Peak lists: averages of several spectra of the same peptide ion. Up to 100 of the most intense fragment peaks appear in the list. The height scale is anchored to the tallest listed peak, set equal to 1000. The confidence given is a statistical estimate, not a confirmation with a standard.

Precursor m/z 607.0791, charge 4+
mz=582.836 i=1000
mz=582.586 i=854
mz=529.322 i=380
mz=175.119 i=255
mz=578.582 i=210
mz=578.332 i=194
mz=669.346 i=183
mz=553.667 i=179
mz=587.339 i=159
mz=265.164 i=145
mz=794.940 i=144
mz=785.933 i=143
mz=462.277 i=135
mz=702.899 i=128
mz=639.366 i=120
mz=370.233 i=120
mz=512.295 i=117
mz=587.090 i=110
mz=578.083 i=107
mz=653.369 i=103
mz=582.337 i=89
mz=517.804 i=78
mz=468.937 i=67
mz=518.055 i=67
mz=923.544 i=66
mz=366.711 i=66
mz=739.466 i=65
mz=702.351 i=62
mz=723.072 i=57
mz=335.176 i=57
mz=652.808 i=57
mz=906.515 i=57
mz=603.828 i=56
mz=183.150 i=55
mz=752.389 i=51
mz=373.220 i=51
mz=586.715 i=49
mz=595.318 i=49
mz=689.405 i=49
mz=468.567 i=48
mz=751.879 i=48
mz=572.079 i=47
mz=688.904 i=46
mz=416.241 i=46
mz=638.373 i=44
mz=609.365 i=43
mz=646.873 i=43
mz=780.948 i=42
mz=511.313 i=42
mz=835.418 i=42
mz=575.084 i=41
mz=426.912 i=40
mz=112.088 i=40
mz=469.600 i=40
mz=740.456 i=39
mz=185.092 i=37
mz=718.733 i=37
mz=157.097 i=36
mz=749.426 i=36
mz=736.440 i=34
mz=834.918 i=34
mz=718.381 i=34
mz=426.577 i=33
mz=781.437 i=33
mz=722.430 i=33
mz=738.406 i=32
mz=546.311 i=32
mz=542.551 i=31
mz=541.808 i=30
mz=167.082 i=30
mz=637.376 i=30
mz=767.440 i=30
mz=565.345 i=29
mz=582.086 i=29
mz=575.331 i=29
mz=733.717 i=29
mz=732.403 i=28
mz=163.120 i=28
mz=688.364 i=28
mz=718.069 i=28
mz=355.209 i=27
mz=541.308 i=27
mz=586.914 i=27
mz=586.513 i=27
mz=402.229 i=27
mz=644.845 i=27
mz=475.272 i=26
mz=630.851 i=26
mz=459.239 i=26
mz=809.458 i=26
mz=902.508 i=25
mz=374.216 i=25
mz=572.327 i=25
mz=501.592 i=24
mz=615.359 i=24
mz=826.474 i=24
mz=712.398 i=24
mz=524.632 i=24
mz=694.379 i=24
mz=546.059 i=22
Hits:
1. (itraq4)-DRSPS(ph)PLRGNVVPSPLPTRR (60%)
2. (itraq4)-DRS(ph)PSPLRGNVVPSPLPTRR (40%)
The doubt is over which residue is modified.
From protein: Calcium-regulated heat stable protein 1 (Carhsp1, Q9CR86); Protein positions: 29-48; Protein's organism: Mus musculus
Matched peaks (best match): y1 = 175.119, y4 = 529.322, y4^2 = 265.164, y6 = 739.466, y6^2 = 370.233, y7 = 826.474, y8 = 923.544, y8^2 = 462.277, y12^2 = 646.873, y15^3 = 553.667, b2 = 416.241, b10^2 = 652.808, b11^2 = 702.351, b11^3 = 468.567, b12^2 = 751.879, b12^3 = 501.592, b15^3 = 595.318, y4-H2O = 511.313, y4-NH3 = 512.295, y6-NH3 = 722.430, y7-NH3 = 809.458, y8-NH3 = 906.515, y11-H2O^2 = 609.365, y12-NH3^2 = 638.373, b5-H3PO4 = 669.346, b5-H3PO4^2 = 335.176, b10-H3PO4^2 = 603.828, b11-H3PO4^2 = 653.369, b12-H3PO4^2 = 702.899, b14-H3PO4^2 = 794.940, b14-H2O^2 = 834.918, b14-NH3^2 = 835.418, a3 = 475.272, precursor-H3PO4^4 = 582.586, SP-CO internal = 157.097, SP-H2O internal = 167.082, SP internal = 185.092, PTR internal = 355.209, PLPTR internal = 565.345, PLRGNV internal = 637.376, imm. R-NH3 = 112.088, precursor-H3PO4^4 M+1 = 582.836, y6 M+1 = 740.456, b12^2 M+1 = 752.389

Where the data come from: The sample was obtained from Mus musculus. Ion dissociation was performed by HCD.